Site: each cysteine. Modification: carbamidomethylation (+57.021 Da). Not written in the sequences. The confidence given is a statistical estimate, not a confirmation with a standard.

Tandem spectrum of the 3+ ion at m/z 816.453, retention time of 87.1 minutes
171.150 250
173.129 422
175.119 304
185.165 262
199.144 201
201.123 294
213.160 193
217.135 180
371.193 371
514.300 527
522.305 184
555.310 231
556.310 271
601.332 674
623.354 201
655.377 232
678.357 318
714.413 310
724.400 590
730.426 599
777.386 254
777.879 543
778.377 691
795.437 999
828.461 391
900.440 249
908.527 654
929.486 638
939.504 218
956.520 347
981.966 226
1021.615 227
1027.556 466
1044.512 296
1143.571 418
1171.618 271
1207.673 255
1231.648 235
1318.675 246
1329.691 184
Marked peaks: 175.119 [y1 +R], 522.305 [y4 +FVT], 623.354 [y5 +T], 724.400 [y6 +T], 795.437 [y7 +A], 908.527 [y8 +L], 1021.615 [y9 +L], 1207.673 [y11 +DA], 213.160 [b2 +VI], 678.357 [b13(2+)], 185.165 [a2]
Putative peptide: VIAKPAETESTLDALLATTFVTR (secure, 99%)
Intensity explained: 29%
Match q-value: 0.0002
Source protein: Elongation factor 3 (Esi_0084_0061, D7G7M2)
Protein positions: 397-419
Observed mass: 2446.337 Da
Probably mixed in: VVAGASAVVFCASGFAQNLSPIER, charge 3, m/z 817.42; its peaks: 199.144 [b2], 514.300 [y4], 556.310 [b7], 601.332 [y5], 655.377 [b8], 714.413 [y6], 828.461 [y7], 956.520 [y8], 1027.556 [y9], 1231.648 [y11], 1318.675 [y12]

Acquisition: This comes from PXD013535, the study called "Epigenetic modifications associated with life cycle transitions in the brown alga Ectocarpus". Material from Ectocarpus siliculosus was analysed. Digestion: trypsin. Fragment spectra were generated by HCD and measured on Q Exactive HF-X.